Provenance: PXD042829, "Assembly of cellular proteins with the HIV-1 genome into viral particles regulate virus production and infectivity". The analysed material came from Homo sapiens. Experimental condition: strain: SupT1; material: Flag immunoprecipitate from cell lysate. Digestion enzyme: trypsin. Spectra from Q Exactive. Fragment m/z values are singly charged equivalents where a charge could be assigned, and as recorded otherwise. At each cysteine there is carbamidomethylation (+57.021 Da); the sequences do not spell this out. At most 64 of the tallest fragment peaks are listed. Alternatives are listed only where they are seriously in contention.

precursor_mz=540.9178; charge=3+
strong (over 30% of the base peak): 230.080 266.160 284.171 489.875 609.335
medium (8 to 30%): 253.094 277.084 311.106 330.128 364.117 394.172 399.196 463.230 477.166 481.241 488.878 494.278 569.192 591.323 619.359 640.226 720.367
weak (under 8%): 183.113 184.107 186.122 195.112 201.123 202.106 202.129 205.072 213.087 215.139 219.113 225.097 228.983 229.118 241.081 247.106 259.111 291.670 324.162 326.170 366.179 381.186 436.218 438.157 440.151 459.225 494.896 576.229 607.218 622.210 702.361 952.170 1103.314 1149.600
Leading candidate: YM(+15.99)EEAIMQPLDHK (confident, 99%)
PTMs: oxidation on M2 | Chemical formula: C70H109N17O23S2 | Calculated mass: 1619.7324 Da | Explained intensity: 52% | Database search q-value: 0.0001 | Protein: 6-pyruvoyl tetrahydrobiopterin synthase (PTS, Q03393) | Residues: 79-91 | Residues whose order the peaks leave open: Y1-M2, I6-Q8, P9-L10, H12-K13
Peaks accounted for: 247.11 -> b2-CH4SO, 266.16 -> y2-H2O, 284.17 -> y2, 311.11 -> b2, 326.17 -> int. PLD, 330.13 -> int. EEA, 366.18 -> int. LDH, 381.19 -> y3-H2O, 399.20 -> y3, 440.15 -> b3, 463.23 -> int. PLDH, 477.17 -> int. M(+15.99)EEA, 494.28 -> y4-H2O, 569.19 -> b4, 576.23 -> b5-CH4SO, 591.32 -> y5-H2O, 609.34 -> y5, 622.21 -> b5-H2O, 640.23 -> b5, 720.37 -> y6-NH3